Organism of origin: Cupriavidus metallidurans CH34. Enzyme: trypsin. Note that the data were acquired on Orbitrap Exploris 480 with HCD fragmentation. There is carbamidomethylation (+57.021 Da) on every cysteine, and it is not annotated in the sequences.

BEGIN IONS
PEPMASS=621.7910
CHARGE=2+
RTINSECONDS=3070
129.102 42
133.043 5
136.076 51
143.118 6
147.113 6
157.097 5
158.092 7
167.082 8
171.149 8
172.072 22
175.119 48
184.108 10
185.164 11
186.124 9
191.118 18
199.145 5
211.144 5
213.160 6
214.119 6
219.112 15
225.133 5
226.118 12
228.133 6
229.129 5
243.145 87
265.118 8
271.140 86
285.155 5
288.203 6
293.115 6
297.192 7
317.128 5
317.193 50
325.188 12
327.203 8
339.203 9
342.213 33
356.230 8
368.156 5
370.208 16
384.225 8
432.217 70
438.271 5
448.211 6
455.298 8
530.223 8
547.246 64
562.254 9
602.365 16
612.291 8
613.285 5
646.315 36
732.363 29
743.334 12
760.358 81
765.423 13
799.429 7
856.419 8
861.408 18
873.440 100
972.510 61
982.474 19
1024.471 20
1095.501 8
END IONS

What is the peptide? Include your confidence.
- FAYEGLNSADR, probability 99%

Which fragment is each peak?
175.12 → y1 +R
448.21 → y4 +SAD
562.25 → y5 +N
732.36 → y7 +GL
861.41 → y8 +E
1024.47 → y9 +Y
1095.50 → y10 +A
219.11 → b2 +FA
158.09 → y1-NH3
191.12 → a2
613.29 → precursor-NH3²⁺
136.08 → imm(Y)
Apparently also in the isolation window: GGGVVLNVNDAAR, 2+, precursor 621.33. Ions: b3 172.07, b4 271.14, y3 317.19, b5 370.21, y4 432.22